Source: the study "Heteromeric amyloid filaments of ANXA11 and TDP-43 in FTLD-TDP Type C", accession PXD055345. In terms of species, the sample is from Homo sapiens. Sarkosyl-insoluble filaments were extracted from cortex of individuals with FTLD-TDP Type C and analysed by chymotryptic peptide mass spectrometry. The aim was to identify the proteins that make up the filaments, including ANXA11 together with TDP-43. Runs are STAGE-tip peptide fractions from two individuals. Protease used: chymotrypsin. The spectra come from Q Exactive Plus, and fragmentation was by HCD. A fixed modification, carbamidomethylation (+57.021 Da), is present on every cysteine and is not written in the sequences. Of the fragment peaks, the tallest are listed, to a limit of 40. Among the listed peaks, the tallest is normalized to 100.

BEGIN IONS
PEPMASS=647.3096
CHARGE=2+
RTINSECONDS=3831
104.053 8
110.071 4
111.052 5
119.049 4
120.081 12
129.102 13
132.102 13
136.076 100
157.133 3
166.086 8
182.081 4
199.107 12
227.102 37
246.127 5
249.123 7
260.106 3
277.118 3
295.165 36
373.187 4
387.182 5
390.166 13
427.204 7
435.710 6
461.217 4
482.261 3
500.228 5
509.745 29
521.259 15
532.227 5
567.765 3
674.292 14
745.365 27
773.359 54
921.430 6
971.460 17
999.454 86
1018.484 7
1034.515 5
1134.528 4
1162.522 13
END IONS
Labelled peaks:
imm M: 104.053
y1: 132.102
imm Y: 136.076
int(PE-CO): 199.107
int(PE): 227.102
b2: 260.106
y2: 295.165
b6++: 387.182
int(PEY): 390.166
b7++: 435.710
b8++: 500.228
y4: 521.259
b5: 674.292
a6: 745.365
b6: 773.359
a8: 971.460
b8: 999.454
y8: 1034.515
a9: 1134.528
b9: 1162.522
Suggested sequence: MQEREVPEYL
Probability: 99%
Modified residues: none
Elemental formula: C56H88N14O19S
Theoretical neutral mass: 1292.6071 Da
Precursor error: -1.9 ppm
Intensity explained: 78%
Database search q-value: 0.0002
Neutral mass: 1292.605 Da